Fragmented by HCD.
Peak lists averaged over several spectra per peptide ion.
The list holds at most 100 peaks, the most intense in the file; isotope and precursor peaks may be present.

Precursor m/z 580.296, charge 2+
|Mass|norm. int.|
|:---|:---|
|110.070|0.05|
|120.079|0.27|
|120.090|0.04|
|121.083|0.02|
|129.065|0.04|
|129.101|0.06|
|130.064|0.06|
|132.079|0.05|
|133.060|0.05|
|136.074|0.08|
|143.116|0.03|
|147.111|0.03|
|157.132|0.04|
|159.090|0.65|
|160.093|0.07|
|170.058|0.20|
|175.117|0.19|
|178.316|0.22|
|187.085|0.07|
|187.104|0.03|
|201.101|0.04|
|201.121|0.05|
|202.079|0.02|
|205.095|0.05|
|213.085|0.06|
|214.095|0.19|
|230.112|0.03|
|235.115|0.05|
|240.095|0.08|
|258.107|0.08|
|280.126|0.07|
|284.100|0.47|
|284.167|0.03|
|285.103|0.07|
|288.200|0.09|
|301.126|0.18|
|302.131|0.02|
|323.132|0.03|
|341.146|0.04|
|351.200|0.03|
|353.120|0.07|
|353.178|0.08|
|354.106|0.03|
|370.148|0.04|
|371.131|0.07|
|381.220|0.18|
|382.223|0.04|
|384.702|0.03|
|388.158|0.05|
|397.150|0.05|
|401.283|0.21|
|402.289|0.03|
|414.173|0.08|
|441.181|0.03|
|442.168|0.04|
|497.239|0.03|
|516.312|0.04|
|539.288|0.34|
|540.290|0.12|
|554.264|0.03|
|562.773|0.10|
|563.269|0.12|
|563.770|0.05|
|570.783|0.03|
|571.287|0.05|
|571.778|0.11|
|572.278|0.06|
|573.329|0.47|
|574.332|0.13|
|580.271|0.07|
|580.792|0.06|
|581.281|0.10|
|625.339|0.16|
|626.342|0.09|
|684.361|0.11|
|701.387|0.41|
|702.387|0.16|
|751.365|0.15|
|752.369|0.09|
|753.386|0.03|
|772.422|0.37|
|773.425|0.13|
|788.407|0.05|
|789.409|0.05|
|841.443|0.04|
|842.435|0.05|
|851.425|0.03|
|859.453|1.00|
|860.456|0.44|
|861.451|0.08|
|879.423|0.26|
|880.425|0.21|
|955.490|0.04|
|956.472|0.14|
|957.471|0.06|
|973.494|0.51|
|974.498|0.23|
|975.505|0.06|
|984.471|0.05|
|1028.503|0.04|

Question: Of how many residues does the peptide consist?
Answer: Peptide length = 10 residues.

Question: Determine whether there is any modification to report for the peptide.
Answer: No, nothing to report.

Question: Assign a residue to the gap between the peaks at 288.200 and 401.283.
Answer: A gap of 113.083 fits leucine or isoleucine (L/I), residue mass 113.084.

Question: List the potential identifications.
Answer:
1. WNSAQGDILR (99%)

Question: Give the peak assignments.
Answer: 175.117 y1, 288.200 y2, 401.283 y3, 516.312 y4, 573.329 y5, 701.387 y6, 351.200 y6++, 772.422 y7, 859.453 y8, 973.494 y9, 301.126 b2, 388.158 b3, 684.361 y6-NH3, 841.443 y8-H2O, 842.435 y8-NH3, 955.490 y9-H2O, 956.472 y9-NH3, 284.100 b2-NH3, 370.148 b3-H2O, 371.131 b3-NH3, 441.181 b4-H2O, 442.168 b4-NH3, 571.287 precursor-H2O++, 571.778 precursor-NH3++, 202.079 int(NS), 159.090 imm(W), 160.093 imm(W) isotope, 285.103 b2-NH3 isotope, 302.131 b2 isotope, 402.289 y3 isotope, 572.278 precursor-NH3++ isotope, 574.332 y5 isotope, 702.387 y6 isotope, 773.425 y7 isotope, 860.456 y8 isotope, 861.451 y8 2nd isotope, 957.471 y9-NH3 isotope, 974.498 y9 isotope, 975.505 y9 2nd isotope

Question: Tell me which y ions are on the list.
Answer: y1, y2, y3, y4, y5, y6, y7, y8 and y9.